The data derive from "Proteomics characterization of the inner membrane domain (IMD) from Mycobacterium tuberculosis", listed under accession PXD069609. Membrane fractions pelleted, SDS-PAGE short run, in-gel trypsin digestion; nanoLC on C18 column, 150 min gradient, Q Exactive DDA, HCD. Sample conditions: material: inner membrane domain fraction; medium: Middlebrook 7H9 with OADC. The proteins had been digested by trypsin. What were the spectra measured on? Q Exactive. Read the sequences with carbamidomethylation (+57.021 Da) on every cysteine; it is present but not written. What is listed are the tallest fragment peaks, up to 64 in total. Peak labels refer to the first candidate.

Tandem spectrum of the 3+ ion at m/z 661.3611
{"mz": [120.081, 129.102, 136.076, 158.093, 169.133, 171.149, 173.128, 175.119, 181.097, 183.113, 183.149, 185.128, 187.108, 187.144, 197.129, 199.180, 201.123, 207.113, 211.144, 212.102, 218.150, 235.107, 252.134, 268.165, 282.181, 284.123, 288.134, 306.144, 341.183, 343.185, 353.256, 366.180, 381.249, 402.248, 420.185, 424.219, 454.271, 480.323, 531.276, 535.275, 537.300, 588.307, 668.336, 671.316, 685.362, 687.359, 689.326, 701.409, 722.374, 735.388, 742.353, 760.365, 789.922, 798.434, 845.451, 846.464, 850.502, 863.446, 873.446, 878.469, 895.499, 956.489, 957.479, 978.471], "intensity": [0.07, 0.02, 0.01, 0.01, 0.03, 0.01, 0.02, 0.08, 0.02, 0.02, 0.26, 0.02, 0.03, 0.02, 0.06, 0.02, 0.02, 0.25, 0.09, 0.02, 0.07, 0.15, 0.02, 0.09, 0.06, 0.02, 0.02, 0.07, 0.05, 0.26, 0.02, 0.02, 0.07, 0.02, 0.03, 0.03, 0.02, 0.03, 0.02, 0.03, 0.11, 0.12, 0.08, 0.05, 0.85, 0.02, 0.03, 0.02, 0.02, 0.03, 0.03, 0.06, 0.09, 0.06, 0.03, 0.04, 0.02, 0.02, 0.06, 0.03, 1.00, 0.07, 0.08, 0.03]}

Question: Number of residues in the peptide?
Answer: Peptide length = 19 residues.

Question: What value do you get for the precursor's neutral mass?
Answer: 1981.061 Da, calculated as (m/z − 1.00728) × 3.

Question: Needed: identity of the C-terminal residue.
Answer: Arginine, written R.

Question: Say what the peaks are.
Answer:
- 120.081: Imm-F
- 158.093: y1-NH3+
- 175.119: y1+
- 183.149: internal IP-CO
- 185.128: internal AL
- 207.113: a2+
- 211.144: internal IP
- 212.102: internal NP
- 235.107: b2+
- 268.165: internal IPG
- 284.123: internal PGE
- 288.134: b3-H2O+
- 306.144: b3+
- 341.183: internal PTAA
- 343.185: y6++
- 402.248: y3+
- 420.185: b4+
- 454.271: internal PTAAL
- 588.307: y5+
- 668.336: y6-NH3+
- 671.316: b7-H2O+
- 685.362: y6+
- 689.326: b7+
- 742.353: b8-H2O+
- 760.365: b8+
- 845.451: a9+
- 873.446: b9+
- 878.469: y8-NH3+
- 895.499: y8+
- 956.489: b10-H2O+
- 957.479: b10-H2O+ isotope

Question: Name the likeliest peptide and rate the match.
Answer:
  SFANPTAALTIPIPGELNR, probability 0.99

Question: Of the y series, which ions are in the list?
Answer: y1, y3, y5, y6 and y8.